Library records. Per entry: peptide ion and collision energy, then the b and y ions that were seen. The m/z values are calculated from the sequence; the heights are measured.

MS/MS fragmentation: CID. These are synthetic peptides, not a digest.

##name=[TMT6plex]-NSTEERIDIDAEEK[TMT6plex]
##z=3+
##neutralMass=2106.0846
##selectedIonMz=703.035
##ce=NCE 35
质荷比, 相对强度, 归属
344.213, 4, b1
376.276, 12, y1
431.245, 2, b2
473.743, 11, b6^2
505.318, 16, y2
530.285, 3, b7^2
532.293, 4, b3
587.799, 100, b8^2
634.361, 7, y3
644.341, 13, b9^2
659.364, 12, y9^2
661.335, 36, b4
705.398, 23, y4
723.885, 34, y10^2
737.373, 4, b11^2
788.407, 2, y11^2
790.378, 9, b5
801.894, 7, b12^2
820.425, 11, y5
838.931, 2, y12^2
866.415, 6, b13^2
882.447, 4, y13^2
933.509, 28, y6
1048.536, 3, y7
1059.563, 2, b7
1161.620, 3, y8
1174.590, 2, b8
1402.701, 2, b10

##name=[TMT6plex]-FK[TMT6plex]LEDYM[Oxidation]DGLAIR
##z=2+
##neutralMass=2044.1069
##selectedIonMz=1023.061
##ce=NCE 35
质荷比, 相对强度, 归属
529.346, 90, y5
847.581, 20, b3
954.471, 50, y8
976.623, 20, b4
1091.650, 100, b5
1516.776, 40, b8

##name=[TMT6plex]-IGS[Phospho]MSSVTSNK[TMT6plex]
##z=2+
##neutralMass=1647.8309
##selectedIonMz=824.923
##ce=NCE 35
质荷比, 相对强度, 归属
343.254, 15, b1
376.276, 38, y1
400.276, 8, b2
490.319, 9, y2
541.789, 2, y8^2
567.274, 2, b3
577.351, 19, y3
653.799, 11, y10^2
678.398, 34, y4
698.315, 9, b4
777.467, 68, y5
785.347, 100, b5
864.499, 26, y6
872.379, 2, b6
951.531, 25, y7
971.447, 2, b7
1072.495, 2, b8
1082.571, 55, y8
1159.527, 6, b9
1249.570, 2, y9
1273.570, 12, b10
1306.591, 6, y10

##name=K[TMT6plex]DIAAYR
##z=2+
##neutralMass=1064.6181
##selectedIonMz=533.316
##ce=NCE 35
质荷比, 相对强度, 归属
175.119, 6, y1
329.210, 2, b4^2
338.182, 2, y2
364.729, 2, b5^2
409.219, 2, y3
446.260, 1, b6^2
473.292, 90, b2
480.257, 3, y4
586.376, 7, b3
593.341, 100, y5
657.413, 13, b4
728.450, 24, b5
891.514, 15, b6

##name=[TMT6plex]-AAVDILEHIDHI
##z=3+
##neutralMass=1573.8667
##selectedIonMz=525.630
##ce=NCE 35
质荷比, 相对强度, 归属
269.161, 6, y2
301.207, 2, b1
317.669, 6, y5^2
372.244, 5, b2
382.190, 8, y6^2
384.188, 1, y3
438.732, 24, y7^2
471.313, 13, b3
495.274, 19, y8^2
497.272, 2, y4
552.788, 2, y9^2
586.340, 64, b4
596.350, 2, b9^2
634.331, 44, y5
653.864, 20, b10^2
699.424, 100, b5
763.373, 58, y6
812.508, 17, b6
876.457, 15, y7
941.551, 15, b7

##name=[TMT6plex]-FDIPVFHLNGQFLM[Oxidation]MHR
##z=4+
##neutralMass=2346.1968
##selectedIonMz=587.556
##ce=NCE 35
质荷比, 相对强度, 归属
175.119, 2, y1
295.631, 3, y4^2
312.178, 5, y2
352.173, 10, y5^2
377.239, 3, b1
383.848, 1, y9^3
425.707, 9, y6^2
443.218, 16, y3
467.229, 14, y11^3
489.736, 3, y7^2
492.266, 33, b2
516.252, 19, y12^3
518.247, 3, y8^2
543.303, 12, b7^2
549.275, 3, y13^3
575.268, 11, y9^2
581.625, 1, y14^3
599.845, 8, b8^2
605.350, 22, b3
619.320, 45, y15^3
631.810, 8, y10^2
656.866, 6, b9^2
657.662, 4, y16^3
685.377, 6, b10^2
700.340, 24, y11^2
702.402, 100, b4
703.338, 15, y5
725.036, 5, b16^3
749.406, 38, b11^2
773.874, 28, y12^2
801.471, 16, b5
823.408, 64, y13^2
850.406, 6, y6
871.935, 4, y14^2
879.482, 12, b13^2
948.539, 9, b6
953.000, 5, b14^2
1018.520, 3, b15^2
1149.529, 1, y9

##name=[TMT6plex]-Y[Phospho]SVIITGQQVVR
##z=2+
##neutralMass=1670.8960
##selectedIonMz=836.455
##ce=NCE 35
质荷比, 相对强度, 归属
274.187, 1, y2
373.256, 2, y3
473.200, 9, b1
501.314, 4, y4
560.232, 6, b2
629.373, 4, y5
659.300, 19, b3
686.394, 16, y6
772.384, 35, b4
787.442, 100, y7
885.468, 30, b5
900.526, 32, y8
986.516, 2, b6
1013.610, 19, y9
1043.538, 1, b7
1112.679, 6, y10
1171.596, 5, b8
1199.711, 13, y11
1299.655, 4, b9
1398.723, 4, b10
1497.792, 9, b11

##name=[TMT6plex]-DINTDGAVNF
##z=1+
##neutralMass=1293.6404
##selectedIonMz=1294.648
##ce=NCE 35
质荷比, 相对强度, 归属
458.281, 5, b2
572.324, 10, b3
673.372, 8, b4
788.399, 100, b5
845.420, 14, b6
916.457, 63, b7
950.458, 2, y9
1015.526, 76, b8
1129.569, 49, b9

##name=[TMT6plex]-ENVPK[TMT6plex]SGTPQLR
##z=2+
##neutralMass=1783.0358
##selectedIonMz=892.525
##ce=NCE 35
质荷比, 相对强度, 归属
359.213, 14, b1
473.256, 43, b2
513.314, 19, y4
557.337, 1, b6^2
572.324, 33, b3
585.848, 2, b7^2
606.867, 41, y9^2
614.362, 10, y5
636.372, 9, b8^2
656.401, 8, y10^2
669.377, 2, b4
671.383, 10, y6
684.898, 2, b9^2
713.422, 35, y11^2
748.927, 24, b10^2
758.416, 13, y7
805.469, 18, b11^2
1026.635, 10, b5
1113.667, 5, b6
1115.673, 5, y8
1170.688, 5, b7
1212.726, 100, y9
1271.736, 13, b8
1311.795, 10, y10
1425.838, 12, y11
1496.847, 4, b10
1609.931, 14, b11

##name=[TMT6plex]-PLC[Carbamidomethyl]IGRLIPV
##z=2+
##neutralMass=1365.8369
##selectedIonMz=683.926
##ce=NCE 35
质荷比, 相对强度, 归属
215.139, 8, y2
328.223, 5, y3
440.307, 5, b2
441.307, 1, y4
463.776, 19, b6^2
464.276, 6, y8^2
520.318, 42, b7^2
576.860, 100, b8^2
597.408, 4, y5
600.338, 5, b3
625.386, 66, b9^2
654.430, 8, y6
713.422, 3, b4
767.514, 3, y7
770.443, 3, b5
926.544, 3, b6
927.544, 5, y8
1039.628, 6, b7
1040.629, 5, y9
1152.712, 26, b8